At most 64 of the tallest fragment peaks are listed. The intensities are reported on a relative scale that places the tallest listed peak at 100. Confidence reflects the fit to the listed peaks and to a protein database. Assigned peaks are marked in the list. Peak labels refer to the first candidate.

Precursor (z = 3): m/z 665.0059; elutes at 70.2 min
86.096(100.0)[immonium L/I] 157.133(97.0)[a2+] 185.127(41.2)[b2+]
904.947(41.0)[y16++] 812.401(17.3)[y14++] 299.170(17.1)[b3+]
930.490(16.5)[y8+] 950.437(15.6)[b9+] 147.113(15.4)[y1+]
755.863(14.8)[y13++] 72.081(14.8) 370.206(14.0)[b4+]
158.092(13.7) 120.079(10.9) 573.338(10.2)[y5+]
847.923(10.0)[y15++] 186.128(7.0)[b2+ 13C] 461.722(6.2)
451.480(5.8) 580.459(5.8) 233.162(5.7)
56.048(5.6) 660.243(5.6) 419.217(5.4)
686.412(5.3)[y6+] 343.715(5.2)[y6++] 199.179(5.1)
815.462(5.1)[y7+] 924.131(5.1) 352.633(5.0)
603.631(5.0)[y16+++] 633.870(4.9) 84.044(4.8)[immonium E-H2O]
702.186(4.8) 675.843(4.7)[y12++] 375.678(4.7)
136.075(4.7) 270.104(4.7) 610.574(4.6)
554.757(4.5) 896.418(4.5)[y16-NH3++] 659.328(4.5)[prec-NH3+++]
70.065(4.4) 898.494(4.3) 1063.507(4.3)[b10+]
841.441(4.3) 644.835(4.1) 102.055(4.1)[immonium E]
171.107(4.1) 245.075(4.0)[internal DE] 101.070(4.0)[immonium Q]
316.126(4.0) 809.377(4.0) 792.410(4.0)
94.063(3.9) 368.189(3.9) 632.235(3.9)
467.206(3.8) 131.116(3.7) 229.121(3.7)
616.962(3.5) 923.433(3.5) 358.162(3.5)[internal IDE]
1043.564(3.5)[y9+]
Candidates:
1. ALNALC[Carbamidomethyl]DGLIDELNQALK with a sodium ion in place of a proton (+21.982 Da); the site is not settled: fairly confident
Observed mass: 1991.996 Da

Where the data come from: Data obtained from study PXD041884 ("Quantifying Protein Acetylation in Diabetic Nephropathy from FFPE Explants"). Source organism: Homo sapiens. Recorded for this sample: material: kidney explant tissue (formalin-fixed paraffin-embedded); clinical group: non-diabetic control. Enzymatic digestion was performed using trypsin. The peptide ions were fragmented by CID; the mass spectrometer was 6550 iFunnel Q-TOF LC/MS.